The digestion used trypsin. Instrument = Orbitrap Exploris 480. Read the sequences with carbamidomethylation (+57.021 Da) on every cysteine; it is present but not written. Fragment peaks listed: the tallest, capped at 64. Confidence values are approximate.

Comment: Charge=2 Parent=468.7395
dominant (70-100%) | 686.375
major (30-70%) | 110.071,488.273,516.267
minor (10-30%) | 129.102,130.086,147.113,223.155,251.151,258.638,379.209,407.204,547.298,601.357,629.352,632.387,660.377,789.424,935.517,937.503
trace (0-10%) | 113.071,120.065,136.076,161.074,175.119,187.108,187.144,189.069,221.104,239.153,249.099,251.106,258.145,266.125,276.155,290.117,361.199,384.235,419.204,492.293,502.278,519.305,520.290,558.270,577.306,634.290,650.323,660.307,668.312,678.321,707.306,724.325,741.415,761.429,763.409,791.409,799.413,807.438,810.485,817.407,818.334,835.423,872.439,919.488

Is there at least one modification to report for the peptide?
Nope.

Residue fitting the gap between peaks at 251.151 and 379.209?
The distance between the peaks is 128.058, which fits the residue mass of glutamine (Q), 128.059.

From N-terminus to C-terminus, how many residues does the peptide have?
Residue count: 8.

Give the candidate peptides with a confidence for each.
#1 HLQHIGMT [0.99]

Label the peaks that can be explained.
- 120.07: y1
- 251.11: y2
- 558.27: y5
- 799.41: y7
- 251.15: b2
- 379.21: b3
- 516.27: b4
- 258.64: b4^2
- 629.35: b5
- 686.38: b6
- 817.41: b7
- 290.12: y3-H2O
- 668.31: y6-H2O
- 361.20: b3-H2O
- 223.16: a2
- 488.27: a4
- 601.36: a5
- 161.07: internal-GM-CO
- 189.07: internal-GM
- 266.13: internal-QH
- 492.29: internal-LQHI
- 110.07: imm(H)

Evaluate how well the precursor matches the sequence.
The error is -0.3 ppm relative to the theoretical m/z of 468.7396.

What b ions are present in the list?
b2, b3, b4, b5, b6 and b7.

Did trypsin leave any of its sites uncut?
None present.